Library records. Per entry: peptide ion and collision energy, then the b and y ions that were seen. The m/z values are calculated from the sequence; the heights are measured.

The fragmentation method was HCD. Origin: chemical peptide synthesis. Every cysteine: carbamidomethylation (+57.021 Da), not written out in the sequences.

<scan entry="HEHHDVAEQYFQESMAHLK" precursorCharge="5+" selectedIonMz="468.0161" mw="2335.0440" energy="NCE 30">
<mz_array>147.113 260.197 267.109 328.630 378.165 397.256 408.208 413.683 468.293 472.237 478.204 542.234 599.333 623.765 656.254 686.365 755.322 815.408 826.359 955.402</mz_array>
<intensity_array>28 29 10 54 54 10 6 74 81 7 92 100 10 10 10 31 23 36 10 23</intensity_array>
<ann>"y1" "y2" "b2" "b5^2+" "b6^2+" "y3" "y7^2+" "b7^2+" "y4" "y8^2+" "b8^2+" "b9^2+" "y5" "b10^2+" "b5" "y6" "b6" "y7" "b7" "b8"</ann>
</scan>

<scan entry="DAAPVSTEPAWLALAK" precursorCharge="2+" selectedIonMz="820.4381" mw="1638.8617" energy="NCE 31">
<mz_array>147.113 187.071 218.150 258.108 331.234 355.161 402.271 435.266 454.230 515.355 541.262 642.309 691.888 701.434 727.406 771.352 772.472 868.405 869.524 998.567 1099.615 1186.647 1285.715 1382.768</mz_array>
<intensity_array>7 45 11 20 9 20 14 3 9 10 4 2 95 7 15 2 3 4 96 26 31 100 18 30</intensity_array>
<ann>"y1" "b2" "y2" "b3" "y3" "b4" "y4" "y8^2+" "b5" "y5" "b6" "b7" "y13^2+" "y6" "y14^2+" "b8" "y7" "b9" "y8" "y9" "y10" "y11" "y12" "y13"</ann>
</scan>

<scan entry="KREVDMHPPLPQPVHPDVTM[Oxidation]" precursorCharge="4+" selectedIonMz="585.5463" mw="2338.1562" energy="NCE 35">
<mz_array>166.053 267.101 285.203 314.674 364.187 366.169 401.882 414.246 448.724 476.919 497.250 509.270 513.314 545.777 568.774 578.249 587.979 602.319 628.341 650.845 658.672 673.842 691.695 714.874 725.377 759.382 763.401 812.935 881.464 896.441 911.429 993.493 1039.488 1203.630</mz_array>
<intensity_array>100 17 2 1 1 1 5 1 37 3 24 1 1 8 1 4 5 56 30 3 26 1 6 26 3 6 2 13 10 41 5 4 1 2</intensity_array>
<ann>"y1" "y2" "b2" "b5^2+" "b9^3+" "y3" "b10^3+" "b3" "b7^2+" "b12^3+" "b8^2+" "b13^3+" "b4" "b9^2+" "y10^2+" "y5" "b15^3+" "b10^2+" "b5" "b11^2+" "b17^3+" "y12^2+" "b18^3+" "b12^2+" "b19^3+" "b6" "b13^2+" "b14^2+" "b15^2+" "b7" "y8" "b8" "y9" "b10"</ann>
</scan>

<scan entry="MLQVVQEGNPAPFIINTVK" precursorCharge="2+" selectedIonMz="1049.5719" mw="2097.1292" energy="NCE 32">
<mz_array>147.113 245.132 246.181 347.229 373.190 461.272 472.259 571.327 574.356 687.440 699.386 700.383 828.428 885.450 931.561 999.493 1002.598 1099.651 1167.583 1213.694 1270.715 1399.758 1527.817 1626.885 1725.953</mz_array>
<intensity_array>5 20 4 6 100 23 49 16 26 9 5 3 5 3 62 4 8 76 3 9 28 17 15 12 3</intensity_array>
<ann>"y1" "b2" "y2" "y3" "b3" "y4" "b4" "b5" "y5" "y6" "b6" "y13^2+" "b7" "b8" "y8" "b9" "y9" "y10" "b11" "y11" "y12" "y13" "y14" "y15" "y16"</ann>
</scan>

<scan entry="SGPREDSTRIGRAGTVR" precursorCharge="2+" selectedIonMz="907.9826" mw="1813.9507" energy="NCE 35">
<mz_array>175.119 274.187 398.215 432.257 503.294 527.257 587.344 642.284 644.858 656.839 692.358 709.379 716.416 729.316 771.393 820.927 835.956 864.467 985.601 1086.649 1173.681 1288.708</mz_array>
<intensity_array>16 4 19 5 15 33 11 90 3 3 2 3 4 4 4 100 3 4 3 3 19 8</intensity_array>
<ann>"y1" "y2" "b4" "y4" "y5" "b5" "y11^2+" "b6" "y12^2+" "b12^2+" "b13^2+" "y13^2+" "y7" "b7" "b15^2+" "b16^2+" "y15^2+" "y16^2+" "y9" "y10" "y11" "y12"</ann>
</scan>

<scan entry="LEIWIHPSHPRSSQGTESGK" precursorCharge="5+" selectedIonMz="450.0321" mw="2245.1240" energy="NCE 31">
<mz_array>147.113 204.134 243.134 291.166 420.209 485.571 521.257 531.257 542.297 567.281 568.952 578.278 630.978 635.810 679.326 727.853 796.382 1133.555</mz_array>
<intensity_array>34 32 51 53 26 10 14 26 5 24 4 15 4 9 17 100 4 3</intensity_array>
<ann>"y1" "y2" "b2" "y3" "y4" "y14^3+" "y5" "y15^3+" "b4" "y11^2+" "y16^3+" "y6" "y17^3+" "y12^2+" "y13^2+" "y14^2+" "y15^2+" "y11"</ann>
</scan>

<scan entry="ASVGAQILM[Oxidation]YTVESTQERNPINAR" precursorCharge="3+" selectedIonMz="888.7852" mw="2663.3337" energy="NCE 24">
<mz_array>175.119 315.166 386.203 514.262 627.346 643.334 707.855 757.390 807.913 887.466 889.445 962.963 1019.505 1076.047 1175.595 1204.105 1253.640</mz_array>
<intensity_array>1 1 1 1 1 1 1 1 2 1 100 5 10 5 1 5 1</intensity_array>
<ann>"y1" "b4" "b5" "b6" "b7" "y11^2+" "y12^2+" "y13^2+" "y14^2+" "b9" "y15^2+" "y16^2+" "y17^2+" "y18^2+" "y20^2+" "y21^2+" "y22^2+"</ann>
</scan>

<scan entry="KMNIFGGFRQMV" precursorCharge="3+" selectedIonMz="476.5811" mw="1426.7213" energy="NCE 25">
<mz_array>118.086 249.127 317.673 346.183 374.186 374.694 397.703 487.270 526.279 533.286 590.308 634.338 655.828 680.355 691.360 737.376 748.381 794.398</mz_array>
<intensity_array>52 7 7 5 4 3 6 62 7 8 100 10 76 6 7 13 5 44</intensity_array>
<ann>"y1" "y2" "b5^2+" "b6^2+" "b3" "b7^2+" "y7^2+" "b4" "b9^2+" "y4" "b10^2+" "b5" "b11^2+" "y5" "b6" "y6" "b7" "y7"</ann>
</scan>

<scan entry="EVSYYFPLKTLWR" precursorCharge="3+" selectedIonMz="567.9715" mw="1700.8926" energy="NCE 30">
<mz_array>175.119 229.118 316.150 352.216 361.198 408.758 457.285 474.282 530.819 575.330 612.350 693.882 703.425 737.398 786.932 816.509 913.562 1060.630 1223.693</mz_array>
<intensity_array>6 11 1 4 5 4 100 5 63 19 70 28 21 85 2 10 84 13 6</intensity_array>
<ann>"y1" "b2" "b3" "y5^2+" "y2" "y6^2+" "y7^2+" "y3" "y8^2+" "y4" "y9^2+" "y10^2+" "y5" "y11^2+" "y12^2+" "y6" "y7" "y8" "y9"</ann>
</scan>

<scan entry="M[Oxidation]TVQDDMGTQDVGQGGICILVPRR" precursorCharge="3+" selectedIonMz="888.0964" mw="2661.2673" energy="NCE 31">
<mz_array>175.119 214.640 249.090 264.174 348.159 428.273 457.274 570.837 663.377 712.911 770.425 834.454 913.489 979.009 1036.522 1094.036 1158.065 1207.599</mz_array>
<intensity_array>60 6 100 11 44 15 8 11 27 78 18 17 57 53 51 39 60 24</intensity_array>
<ann>"y1" "y3^2+" "b2" "y4^2+" "b3" "y3" "y7^2+" "y10^2+" "y12^2+" "y13^2+" "y14^2+" "y15^2+" "y17^2+" "y18^2+" "y19^2+" "y20^2+" "y21^2+" "y22^2+"</ann>
</scan>

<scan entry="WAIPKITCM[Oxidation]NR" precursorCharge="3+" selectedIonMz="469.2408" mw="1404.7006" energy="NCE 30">
<mz_array>175.119 258.124 436.197 469.731 518.257 574.799 596.228 610.318 697.276 810.360 938.455 1035.507</mz_array>
<intensity_array>13 18 2 13 100 15 8 13 25 24 3 8</intensity_array>
<ann>"y1" "b2" "y3" "y7^2+" "y8^2+" "y9^2+" "y4" "y10^2+" "y5" "y6" "y7" "y8"</ann>
</scan>